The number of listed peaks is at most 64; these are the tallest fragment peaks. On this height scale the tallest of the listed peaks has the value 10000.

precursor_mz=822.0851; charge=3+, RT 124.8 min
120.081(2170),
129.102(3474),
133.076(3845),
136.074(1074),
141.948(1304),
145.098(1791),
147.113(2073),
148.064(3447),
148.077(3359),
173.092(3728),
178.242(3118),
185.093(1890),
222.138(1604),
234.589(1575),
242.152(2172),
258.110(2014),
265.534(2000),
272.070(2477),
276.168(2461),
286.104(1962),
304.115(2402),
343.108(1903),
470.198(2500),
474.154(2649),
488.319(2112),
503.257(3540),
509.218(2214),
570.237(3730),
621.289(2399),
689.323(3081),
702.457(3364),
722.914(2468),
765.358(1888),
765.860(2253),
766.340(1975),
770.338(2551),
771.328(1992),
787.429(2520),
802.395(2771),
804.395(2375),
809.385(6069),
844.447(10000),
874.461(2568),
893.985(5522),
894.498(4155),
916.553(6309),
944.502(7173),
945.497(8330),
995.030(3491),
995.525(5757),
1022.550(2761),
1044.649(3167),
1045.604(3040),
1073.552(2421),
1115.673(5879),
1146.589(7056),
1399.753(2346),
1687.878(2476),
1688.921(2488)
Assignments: 276.168 y2, 488.319 y4, 702.457 y6, 916.553 y8, 1044.649 y9, 1115.673 y10, 722.914 y13²⁺, 787.429 y14²⁺, 1687.878 y15, 844.447 y15²⁺, 893.985 y16²⁺, 944.502 y17²⁺, 995.030 y18²⁺, 1146.589 y21²⁺, 173.092 b2, 765.860 b15-H2O²⁺, 766.340 b15-NH3²⁺, 145.098 a2, 286.104 int. TSD-H2O, 304.115 int. TSD, 995.525 y18²⁺ M+1
Candidates:
  ATSDTTTVNEDDVAKDVTILVTR: 99%
Modifications: none; Formula: C102H174N28O42; Calculated mass: 2463.2340 Da; Mass error: -0.2 ppm; Share of listed intensity explained: 44%; Backbone bonds with an ion: 13 of 22; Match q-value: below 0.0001; Source protein: Small-subunit processome Utp12 domain-containing protein (CELE_F13H8.2, Q19433); Organism: Caenorhabditis elegans; Order taken from the database: A1-T2, S3-T5, D11-V13, D16-V17, T18-I19, L20-V21, T22-R23

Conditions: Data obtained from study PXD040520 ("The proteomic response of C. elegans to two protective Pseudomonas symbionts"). The sample under study is from Caenorhabditis elegans. Sample conditions: material: whole body; genotype: wild type; treatment: Escherichia coli OP50 (control); time: 12 h post L4 (young adult); medium: peptone-free medium plates. Cleaved with trypsin. The instrument was Orbitrap Fusion Lumos, and the fragmentation method was HCD.